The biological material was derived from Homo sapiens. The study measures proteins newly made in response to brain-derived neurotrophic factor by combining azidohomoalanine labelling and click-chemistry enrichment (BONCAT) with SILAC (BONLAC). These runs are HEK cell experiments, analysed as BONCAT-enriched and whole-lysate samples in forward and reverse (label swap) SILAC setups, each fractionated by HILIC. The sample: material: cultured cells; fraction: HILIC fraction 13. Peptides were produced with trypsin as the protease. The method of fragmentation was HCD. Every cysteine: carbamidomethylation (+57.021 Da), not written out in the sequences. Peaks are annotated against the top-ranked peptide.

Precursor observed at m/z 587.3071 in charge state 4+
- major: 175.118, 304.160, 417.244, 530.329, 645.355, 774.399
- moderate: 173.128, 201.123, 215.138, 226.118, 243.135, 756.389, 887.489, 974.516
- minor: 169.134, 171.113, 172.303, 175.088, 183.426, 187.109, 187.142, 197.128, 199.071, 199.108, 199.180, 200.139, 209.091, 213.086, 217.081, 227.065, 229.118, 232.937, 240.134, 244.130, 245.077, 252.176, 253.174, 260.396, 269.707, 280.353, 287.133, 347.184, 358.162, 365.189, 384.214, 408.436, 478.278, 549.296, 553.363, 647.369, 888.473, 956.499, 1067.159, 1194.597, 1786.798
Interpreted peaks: y5 645.355 | y3 417.244 | y6 774.399 | y4 530.329 | y1 175.118 | y2 304.160 | y6-H2O 756.389 | IS-CO internal 173.128 | IS internal 201.123 | EI-CO internal 215.138 | b2-H2O 226.118 | y8 974.516 | EI internal 243.135 | y7 887.489 | DEI internal 358.162 | ED-H2O internal 227.065 | DL internal 229.118 | y2-NH3 287.133 | y8-H2O 956.499 | b2 244.130 | ED internal 245.077 | ED-CO internal 217.081
Match: DKKKEEKEDEISLEDLIER 0.99
Modifications: none | Molecular formula: C99H168N26O39 | Precursor error: +1.3 ppm | Explained intensity: 82% | Cleavages seen: 9 of 18 | Protein's organism: Homo sapiens | Neutral mass: 2345.199 Da | Order not shown by the fragments: D1-K2, K3-I11